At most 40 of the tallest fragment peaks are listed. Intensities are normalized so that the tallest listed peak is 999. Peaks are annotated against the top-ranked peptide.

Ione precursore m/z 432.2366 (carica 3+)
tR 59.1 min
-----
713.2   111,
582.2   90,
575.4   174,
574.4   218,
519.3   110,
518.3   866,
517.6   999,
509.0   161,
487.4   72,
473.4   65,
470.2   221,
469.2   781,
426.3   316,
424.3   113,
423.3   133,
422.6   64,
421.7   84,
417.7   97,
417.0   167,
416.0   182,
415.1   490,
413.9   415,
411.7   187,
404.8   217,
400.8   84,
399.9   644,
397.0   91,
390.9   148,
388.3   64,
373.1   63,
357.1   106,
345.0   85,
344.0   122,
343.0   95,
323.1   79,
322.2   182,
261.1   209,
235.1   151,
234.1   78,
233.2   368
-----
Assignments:
* 517.6 = y8(2+)
* 469.2 = y3
* 399.9 = y6(2+)
* 413.9 = b7(2+)
* 233.2 = a2
* 426.3 = parent-18(3+)
* 470.2 = y3 iso1
* 574.4 = y9(2+)
* 404.8 = b7-18(2+)
* 261.1 = b2
* 322.2 = y2
* 235.1 = y3(2+)
* 713.2 = b6
* 357.1 = b6(2+)
* 582.2 = y4
* 487.4 = b8(2+)
Ranking:
#1 FLVHDTLFFR | 99%
PTMs: none | Molecular formula: C64H91N15O14 | Share of listed intensity explained: 57% | Bond coverage: 6 of 9 | Residues whose order the peaks leave open: V3-H4, D5-T6, F9-R10

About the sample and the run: The proteins underwent trypsin digestion. Peptide fragmentation: CID. MS2 resolution: low (0.5 m/z tolerance).